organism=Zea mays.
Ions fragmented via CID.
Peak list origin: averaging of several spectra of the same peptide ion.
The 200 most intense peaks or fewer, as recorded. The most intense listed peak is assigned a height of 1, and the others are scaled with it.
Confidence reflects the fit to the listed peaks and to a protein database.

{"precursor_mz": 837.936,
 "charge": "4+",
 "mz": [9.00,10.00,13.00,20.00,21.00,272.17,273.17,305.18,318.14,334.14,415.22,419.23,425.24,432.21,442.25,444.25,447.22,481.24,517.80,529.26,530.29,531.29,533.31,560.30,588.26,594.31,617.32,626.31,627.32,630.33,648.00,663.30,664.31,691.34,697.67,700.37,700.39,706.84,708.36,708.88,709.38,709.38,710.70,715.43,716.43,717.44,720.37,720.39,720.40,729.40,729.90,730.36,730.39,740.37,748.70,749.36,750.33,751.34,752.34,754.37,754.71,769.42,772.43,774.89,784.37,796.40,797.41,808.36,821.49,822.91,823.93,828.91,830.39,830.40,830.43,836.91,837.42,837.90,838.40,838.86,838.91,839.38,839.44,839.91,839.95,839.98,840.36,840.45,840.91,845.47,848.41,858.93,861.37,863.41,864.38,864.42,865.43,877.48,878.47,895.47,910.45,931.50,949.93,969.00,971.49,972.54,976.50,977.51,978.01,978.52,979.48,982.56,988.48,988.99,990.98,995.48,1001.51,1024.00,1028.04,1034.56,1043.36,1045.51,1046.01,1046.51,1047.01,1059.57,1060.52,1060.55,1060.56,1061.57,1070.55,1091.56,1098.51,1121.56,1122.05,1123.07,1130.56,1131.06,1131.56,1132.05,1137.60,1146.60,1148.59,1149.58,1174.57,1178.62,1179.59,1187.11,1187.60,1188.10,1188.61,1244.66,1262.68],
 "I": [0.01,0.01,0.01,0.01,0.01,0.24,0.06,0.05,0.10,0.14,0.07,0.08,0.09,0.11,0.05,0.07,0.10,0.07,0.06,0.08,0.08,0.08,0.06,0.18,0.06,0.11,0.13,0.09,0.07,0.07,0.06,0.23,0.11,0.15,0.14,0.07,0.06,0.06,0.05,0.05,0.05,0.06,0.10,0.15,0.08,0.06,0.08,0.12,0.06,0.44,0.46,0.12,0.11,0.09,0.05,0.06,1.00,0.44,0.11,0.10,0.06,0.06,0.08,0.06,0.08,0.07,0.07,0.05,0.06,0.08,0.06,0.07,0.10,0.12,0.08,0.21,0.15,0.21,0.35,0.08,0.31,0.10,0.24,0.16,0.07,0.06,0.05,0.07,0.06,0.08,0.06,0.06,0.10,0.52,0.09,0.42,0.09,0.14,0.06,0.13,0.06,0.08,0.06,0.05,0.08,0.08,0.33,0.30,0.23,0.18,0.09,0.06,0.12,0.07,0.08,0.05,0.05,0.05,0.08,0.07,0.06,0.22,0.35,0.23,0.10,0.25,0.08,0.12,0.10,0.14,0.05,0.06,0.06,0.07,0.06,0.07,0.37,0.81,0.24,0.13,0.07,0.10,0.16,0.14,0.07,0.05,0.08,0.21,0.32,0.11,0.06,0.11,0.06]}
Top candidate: VYC[Carbamidomethyl]MVAHPLQPHLVATGTNIGIILSEFDPR
ID confidence: 90%
Theoretical neutral mass: 3347.7159 Da; Stretches of unproven order: V1-H7, P8-A15, T16-T18, E26-D28, P29-R30
Peak identities: [(272.17, "y2+"), (273.17, "y2+ 13C"), (432.21, "y7++"), (663.30, "y5+"), (664.31, "y5+ 13C"), (750.33, "y6+"), (751.34, "y6+ 13C"), (752.34, "y6+ 13C2"), (858.93, "b15++"), (861.37, "b7+"), (863.41, "y7+"), (864.42, "y7+ 13C"), (865.43, "y7+ 13C2"), (976.50, "y8+"), (977.51, "y8+ 13C"), (978.52, "y8+ 13C2"), (979.48, "b18-H2O++"), (988.48, "b18++"), (988.99, "b18++ 13C"), (1045.51, "b19++"), (1046.01, "b19++ 13C"), (1046.51, "b19++ 13C2"), (1047.01, "b19++ 13C3"), (1121.56, "b21-H2O++"), (1122.05, "b21-H2O++ 13C"), (1130.56, "b21++"), (1131.06, "y21-NH3++"), (1131.56, "y21-NH3++ 13C"), (1132.05, "y21-NH3++ 13C2"), (1146.60, "y10+"), (1187.11, "b22++"), (1187.60, "b22++ 13C"), (1188.10, "b22++ 13C2"), (1188.61, "b22++ 13C3"), (1244.66, "y23++")]